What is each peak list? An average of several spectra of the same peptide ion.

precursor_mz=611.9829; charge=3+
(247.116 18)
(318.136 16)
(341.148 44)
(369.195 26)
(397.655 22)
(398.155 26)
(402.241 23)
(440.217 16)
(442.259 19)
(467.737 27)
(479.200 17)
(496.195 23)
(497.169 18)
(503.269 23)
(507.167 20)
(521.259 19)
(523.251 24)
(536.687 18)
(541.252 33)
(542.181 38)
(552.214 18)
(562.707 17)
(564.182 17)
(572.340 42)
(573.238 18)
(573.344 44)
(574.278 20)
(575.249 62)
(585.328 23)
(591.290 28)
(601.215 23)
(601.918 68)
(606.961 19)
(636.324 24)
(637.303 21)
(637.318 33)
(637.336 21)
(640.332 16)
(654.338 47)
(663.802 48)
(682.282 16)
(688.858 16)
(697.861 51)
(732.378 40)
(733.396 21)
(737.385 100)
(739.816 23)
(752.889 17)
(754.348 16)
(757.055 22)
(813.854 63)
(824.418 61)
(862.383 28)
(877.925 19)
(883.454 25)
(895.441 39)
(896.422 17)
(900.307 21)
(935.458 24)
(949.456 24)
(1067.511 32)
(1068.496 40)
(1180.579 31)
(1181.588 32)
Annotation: y4 = 503.269 | y5 +H = 640.332 | y6 +P = 737.385 | y6^2 = 369.195 | y7 +S = 824.418 | y9 +DQ = 1067.511 | y10 +L = 1180.579 | y12^2 +TL = 697.861 | b3 +PEN = 341.148 | b5 +VT = 541.252 | b6 +L = 654.338 | y8-NH3 = 935.458 | y8-H2O^2 = 467.737 | y12-H2O^2 = 688.858 | b5-H2O = 523.251 | b6-H2O = 636.324 | b6-NH3 = 637.318 | internal PHQLD = 591.290 | y9 iso1 = 1068.496 | y10 iso1 = 1181.588
Assignment: PENVTLLDQSPHQLDK
Match confidence: 0.99
Modifications: none; Bonds covered: 9 of 15; Residues whose order the peaks leave open: P1-N3, D8-Q9, Q13-K16

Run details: The sample was prepared from Zea mays. Which fragmentation method? CID.